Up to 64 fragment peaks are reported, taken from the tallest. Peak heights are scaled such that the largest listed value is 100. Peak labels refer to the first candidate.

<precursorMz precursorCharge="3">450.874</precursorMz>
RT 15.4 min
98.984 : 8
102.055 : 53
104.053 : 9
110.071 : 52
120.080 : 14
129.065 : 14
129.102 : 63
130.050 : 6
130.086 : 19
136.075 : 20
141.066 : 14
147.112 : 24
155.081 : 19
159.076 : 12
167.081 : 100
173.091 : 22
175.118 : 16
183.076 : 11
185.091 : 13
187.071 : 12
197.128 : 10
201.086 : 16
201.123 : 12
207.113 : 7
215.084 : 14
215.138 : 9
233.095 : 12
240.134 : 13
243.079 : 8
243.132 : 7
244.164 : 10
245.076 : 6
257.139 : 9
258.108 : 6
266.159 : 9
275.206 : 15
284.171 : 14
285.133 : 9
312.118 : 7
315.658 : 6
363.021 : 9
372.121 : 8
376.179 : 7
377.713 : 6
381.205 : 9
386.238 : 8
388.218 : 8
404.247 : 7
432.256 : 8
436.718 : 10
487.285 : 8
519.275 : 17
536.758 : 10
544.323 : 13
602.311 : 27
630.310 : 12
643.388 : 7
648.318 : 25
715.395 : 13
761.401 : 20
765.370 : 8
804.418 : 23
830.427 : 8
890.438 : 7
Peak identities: {"147.112": "y1 +K", "275.206": "y2 +K", "404.247": "y3 +E", "519.275": "y4 +D", "648.318": "y5 +E", "761.401": "y6 +L", "381.205": "y6^2", "890.438": "y7 +E", "129.102": "y1-H2O", "130.086": "y1-NH3", "386.238": "y3-H2O", "630.310": "y5-H2O", "315.658": "y5-H2O^2", "436.718": "y7-H2O^2", "536.758": "y9-H2O^2", "243.079": "b2-H2O", "372.121": "b3-H2O", "102.055": "a1", "233.095": "a2", "104.053": "imm. M"}
Sequence: EMEAELEDEKK
Posterior probability: 0.99
Next best: none found
Modifications: none; Share of listed intensity explained: 35%; Cleavages seen: 7 of 10; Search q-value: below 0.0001; Organism: Canis lupus; Precursor neutral mass: 1349.600 Da

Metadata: The sample originates from Canis lupus familiaris. The sample: strain: MDCK; material: cells; genotype: FLAG-tagged ASK1 stable expression with tetracycline-inducible Scrib shRNA; extract: biotin switch, anti-FLAG immunoprecipitation of ASK1, trypsin digest. The protease here was trypsin. Acquired on Q Exactive.